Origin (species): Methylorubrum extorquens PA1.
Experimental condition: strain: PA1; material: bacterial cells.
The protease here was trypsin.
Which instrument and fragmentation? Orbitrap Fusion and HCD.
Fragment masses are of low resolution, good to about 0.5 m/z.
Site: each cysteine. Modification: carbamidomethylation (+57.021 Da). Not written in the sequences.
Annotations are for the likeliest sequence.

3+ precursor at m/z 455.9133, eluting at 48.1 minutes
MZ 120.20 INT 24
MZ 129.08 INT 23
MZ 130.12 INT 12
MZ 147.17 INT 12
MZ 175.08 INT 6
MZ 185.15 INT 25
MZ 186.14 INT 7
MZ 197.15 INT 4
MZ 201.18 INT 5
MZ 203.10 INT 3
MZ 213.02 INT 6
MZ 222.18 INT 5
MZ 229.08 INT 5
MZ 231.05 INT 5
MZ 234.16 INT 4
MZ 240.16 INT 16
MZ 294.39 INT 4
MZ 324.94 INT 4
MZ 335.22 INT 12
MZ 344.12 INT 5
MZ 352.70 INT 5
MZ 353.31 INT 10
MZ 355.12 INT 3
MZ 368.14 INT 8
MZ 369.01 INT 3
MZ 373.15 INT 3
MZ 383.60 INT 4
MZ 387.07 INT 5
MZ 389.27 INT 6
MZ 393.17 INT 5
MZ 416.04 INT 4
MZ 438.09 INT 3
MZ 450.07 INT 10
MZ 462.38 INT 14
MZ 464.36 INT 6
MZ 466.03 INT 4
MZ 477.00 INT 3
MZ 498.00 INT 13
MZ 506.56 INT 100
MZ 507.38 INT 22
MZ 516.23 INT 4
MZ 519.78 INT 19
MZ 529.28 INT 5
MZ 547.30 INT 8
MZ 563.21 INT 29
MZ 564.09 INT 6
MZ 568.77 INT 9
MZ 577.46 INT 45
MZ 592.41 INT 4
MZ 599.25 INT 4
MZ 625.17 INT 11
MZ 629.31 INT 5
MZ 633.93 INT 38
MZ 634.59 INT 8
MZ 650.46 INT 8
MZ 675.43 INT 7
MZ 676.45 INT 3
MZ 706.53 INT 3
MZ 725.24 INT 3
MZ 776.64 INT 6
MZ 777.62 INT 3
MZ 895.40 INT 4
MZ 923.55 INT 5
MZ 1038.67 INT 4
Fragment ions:
mz,ion
147.17,y(1)
547.30,y(5)
675.43,y(6)
776.64,y(7)
923.55,y(8)
462.38,y(8)²⁺
1038.67,y(9)
519.78,y(9)²⁺
577.46,y(10)²⁺
633.93,y(11)²⁺
129.08,y(1)-H2O
529.28,y(5)-H2O
185.15,a(2)
568.77,y(10)-NH3²⁺ or y(10)-H2O²⁺
625.17,y(11)-H2O²⁺ or y(11)-NH3²⁺
450.07,precursor-H2O³⁺
120.20,imm(F)
676.45,y(6) iso1
777.62,y(7) iso1
Proposed peptide: VLDDFTKETGIK
Posterior probability: 99%
Runners-up: -
Modifications: none; Chemical formula: C61H100N14O21; Calculated mass: 1364.7187 Da; Matched intensity: 41%; Bond coverage: 8 of 11; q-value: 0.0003; Neutral mass: 1364.718 Da